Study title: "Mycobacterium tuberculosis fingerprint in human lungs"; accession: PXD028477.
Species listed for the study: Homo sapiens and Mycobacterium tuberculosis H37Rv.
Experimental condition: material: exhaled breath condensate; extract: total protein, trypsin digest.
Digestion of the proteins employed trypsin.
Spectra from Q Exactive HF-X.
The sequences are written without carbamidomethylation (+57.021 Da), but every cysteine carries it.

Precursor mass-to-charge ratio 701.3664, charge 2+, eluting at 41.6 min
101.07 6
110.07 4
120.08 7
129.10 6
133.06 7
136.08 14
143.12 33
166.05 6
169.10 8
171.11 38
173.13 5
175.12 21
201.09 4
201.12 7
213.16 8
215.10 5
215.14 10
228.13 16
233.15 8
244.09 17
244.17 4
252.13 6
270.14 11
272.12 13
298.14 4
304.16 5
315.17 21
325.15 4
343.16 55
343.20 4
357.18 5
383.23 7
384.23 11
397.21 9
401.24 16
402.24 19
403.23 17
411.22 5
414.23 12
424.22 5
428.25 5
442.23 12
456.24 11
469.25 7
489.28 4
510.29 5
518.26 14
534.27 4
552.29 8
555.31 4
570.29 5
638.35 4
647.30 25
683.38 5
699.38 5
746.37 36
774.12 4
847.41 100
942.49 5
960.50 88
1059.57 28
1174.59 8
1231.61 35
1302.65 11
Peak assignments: y(1) 175.12 | y(2) 304.16 | y(3) 403.23 | y(4) 518.26 | y(5) 647.30 | y(6) 746.37 | y(7) 847.41 | y(8) 960.50 | y(9) 1059.57 | y(10) 1174.59 | y(11) 1231.61 | y(12) 1302.65 | b(2) 171.11 | b(3) 228.13 | b(4) 343.16 | b(5) 442.23 | b(6) 555.31 | y(8)-H2O 942.49 | b(4)-H2O 325.15 | b(7)-H2O 638.35 | a(2) 143.12 | a(4) 315.17 | a(5) 414.23 | int. TV-CO 173.13 | int. TV 201.12 | int. VL 213.16 | int. DV 215.10 | int. LT 215.14 | int. AGD 244.09 | int. GDV 272.12
Suggested sequence: VAGDVLTVEDVER - 99%
Chemical formula: C59H100N16O23 | Calculated monoisotopic mass: 1400.7147 Da | Precursor error: +2.5 ppm | Intensity explained: 73% | Bonds covered: 12 of 12 | From protein: Medium/long-chain-fatty-acid--CoA ligase FadD6 (fadD6, O05307) | Observed mass: 1400.718 Da